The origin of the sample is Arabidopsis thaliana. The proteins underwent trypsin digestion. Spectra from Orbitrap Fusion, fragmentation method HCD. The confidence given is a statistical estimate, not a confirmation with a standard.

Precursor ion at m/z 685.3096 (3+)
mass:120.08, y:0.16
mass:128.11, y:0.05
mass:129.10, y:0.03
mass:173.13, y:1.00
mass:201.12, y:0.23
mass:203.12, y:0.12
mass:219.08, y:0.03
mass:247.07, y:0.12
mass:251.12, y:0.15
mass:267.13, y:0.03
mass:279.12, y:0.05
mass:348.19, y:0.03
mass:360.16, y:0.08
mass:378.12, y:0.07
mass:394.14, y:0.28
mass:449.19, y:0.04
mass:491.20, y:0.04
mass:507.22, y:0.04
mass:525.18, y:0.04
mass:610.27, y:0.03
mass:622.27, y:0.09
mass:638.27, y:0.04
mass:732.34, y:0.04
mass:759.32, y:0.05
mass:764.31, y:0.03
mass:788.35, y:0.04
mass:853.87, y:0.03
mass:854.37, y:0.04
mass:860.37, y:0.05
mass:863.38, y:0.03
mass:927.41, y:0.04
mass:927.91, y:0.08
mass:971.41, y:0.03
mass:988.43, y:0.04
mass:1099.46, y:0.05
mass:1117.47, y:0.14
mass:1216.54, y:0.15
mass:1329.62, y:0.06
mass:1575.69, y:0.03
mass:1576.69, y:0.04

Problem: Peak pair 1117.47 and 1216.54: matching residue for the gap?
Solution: They sit 99.07 apart, and that matches valine (V) (residue mass 99.07).

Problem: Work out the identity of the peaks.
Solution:
- 120.08: immonium F
- 173.13: a2+
- 201.12: b2+
- 219.08: internal MS
- 247.07: internal MD
- 251.12: internal FM-CO
- 267.13: y2+
- 279.12: internal FM
- 348.19: b3+
- 360.16: internal DML
- 378.12: internal MDM
- 394.14: internal FMD
- 491.20: internal MDML
- 525.18: internal FMDM
- 622.27: y5+
- 759.32: y6+
- 788.35: y13++
- 853.87: y14++
- 854.37: y14++ iso1
- 860.37: y7+
- 927.41: y15++
- 927.91: y15++ iso1
- 971.41: y8-NH3+
- 988.43: y8+
- 1099.46: y9-H2O+
- 1117.47: y9+
- 1216.54: y10+
- 1329.62: y11+
- 1575.69: y13+
- 1576.69: y13+ iso1

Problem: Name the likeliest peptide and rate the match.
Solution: TVFMDMLVEQTHHMSTF
How sure: 99%
Also possible: none

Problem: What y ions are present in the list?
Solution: y2, y5, y6, y7, y8, y9, y10, y11, y13, y14 and y15.